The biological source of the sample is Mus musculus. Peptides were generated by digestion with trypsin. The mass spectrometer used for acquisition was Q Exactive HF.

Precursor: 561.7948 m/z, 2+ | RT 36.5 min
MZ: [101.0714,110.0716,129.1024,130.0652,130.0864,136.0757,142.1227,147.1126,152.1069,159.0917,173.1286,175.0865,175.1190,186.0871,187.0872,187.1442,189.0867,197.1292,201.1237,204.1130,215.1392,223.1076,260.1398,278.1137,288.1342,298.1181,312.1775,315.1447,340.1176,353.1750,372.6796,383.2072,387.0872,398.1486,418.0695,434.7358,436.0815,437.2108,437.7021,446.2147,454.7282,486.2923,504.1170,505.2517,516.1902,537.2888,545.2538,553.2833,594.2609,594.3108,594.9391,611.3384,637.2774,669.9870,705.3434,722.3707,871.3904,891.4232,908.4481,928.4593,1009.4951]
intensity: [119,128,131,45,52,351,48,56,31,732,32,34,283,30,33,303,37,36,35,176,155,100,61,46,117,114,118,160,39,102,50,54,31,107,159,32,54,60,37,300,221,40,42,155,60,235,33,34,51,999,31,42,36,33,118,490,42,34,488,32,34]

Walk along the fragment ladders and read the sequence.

The uncharged mass of the precursor at m/z 561.7948 (2+) is 1121.575 Da.

y-ion ladder, read starting at the C-terminus, from H2O plus a proton (19.018):
y1 175.1190: +156.1012 = R
y2 312.1775: +137.0585 = H
y4 537.2888: +225.1113 = a gap that could be P + Q
y5 594.3108: +57.0220 = G
y6 722.3707: +128.0599 = Q
y7 908.4481: +186.0774 = W
y8 1009.4951: +101.0470 = T
Remaining mass between the last y ion and MH+: 113.09 = L/I

What the steps support is LTWQG[225.1113]HR; they leave the rest open. L is written for L/I.

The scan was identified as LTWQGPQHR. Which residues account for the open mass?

PQ weighs 225.111, for the gap of 225.1113.
Whole peptide: calculated 1121.573 Da, measured 1121.575.

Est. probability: 0.99
Fragment ions:
y1+ 175.12
y2+ 312.18
y4+ 537.29
y5+ 594.31
y6+ 722.37
y7+ 908.45
y7++ 454.73
y8+ 1009.50
y8++ 505.25
b2+ 215.14
y6-NH3+ 705.34
y6-NH3++ 353.18
y7-NH3+ 891.42
y7-NH3++ 446.21
b2-H2O+ 197.13
b3-H2O+ 383.21
a2+ 187.14
p-NH3++ 553.28
int. QG 186.09
int. TW-CO 260.14
int. TW 288.13
int. WQ 315.14
imm. Q 101.07
imm. H 110.07
imm. W 159.09